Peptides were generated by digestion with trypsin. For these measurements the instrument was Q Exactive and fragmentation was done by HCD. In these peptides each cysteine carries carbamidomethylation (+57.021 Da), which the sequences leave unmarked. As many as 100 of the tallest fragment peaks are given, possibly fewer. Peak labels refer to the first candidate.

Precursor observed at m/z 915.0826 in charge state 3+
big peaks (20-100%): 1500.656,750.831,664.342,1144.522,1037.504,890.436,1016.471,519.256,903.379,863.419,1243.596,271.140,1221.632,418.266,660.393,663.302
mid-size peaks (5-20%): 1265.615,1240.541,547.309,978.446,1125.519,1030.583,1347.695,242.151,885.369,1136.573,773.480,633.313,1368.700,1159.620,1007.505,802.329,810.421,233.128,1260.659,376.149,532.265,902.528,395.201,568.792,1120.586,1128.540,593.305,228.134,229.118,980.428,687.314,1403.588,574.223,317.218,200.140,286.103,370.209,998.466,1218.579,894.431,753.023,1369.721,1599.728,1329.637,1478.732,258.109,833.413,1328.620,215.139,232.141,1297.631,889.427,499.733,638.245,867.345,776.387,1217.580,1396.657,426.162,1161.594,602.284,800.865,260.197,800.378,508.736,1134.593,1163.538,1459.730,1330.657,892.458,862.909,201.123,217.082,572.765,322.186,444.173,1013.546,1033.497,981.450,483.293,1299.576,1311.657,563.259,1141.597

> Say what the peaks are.
y2 (232.141); int. PYD (376.149); y3 (395.201); b9-H2O^2 (499.733); b9^2 (508.736); y4 (532.265); y9^2 (563.259); b10^2 (572.765); b5 (574.223); int. PYDFD (638.245); y5 (663.302); b6 (687.314); y12^2 (750.831); y6 (776.387); y13^2 (800.378); b14-H2O^2 (800.865); b7 (802.329); y7 (863.419); b8-H2O (885.369); b8 (903.379); y8 (978.446); b9-H2O (998.466); b9 (1016.471); y9 (1125.519); b10 (1144.522); y10 (1240.541); b11 (1243.596); y11 (1403.588); y12 (1500.656); y13 (1599.728)

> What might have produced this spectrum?
YSHGEIDTLQVPYDFDSIMHYGR
ID confidence: strong, 90%
Could also be: n/a

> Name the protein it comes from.
Metalloendopeptidase (NEMVEDRAFT_v1g202726, A7RVF7), residues 168 to 190.

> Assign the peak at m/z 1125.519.
m/z 1125.519 corresponds to y9, i.e. the last 9 residues (FDSIMHYGR), charge 1+.

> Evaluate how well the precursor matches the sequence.
The computed m/z is 915.0867; the error is therefore -4.5 ppm.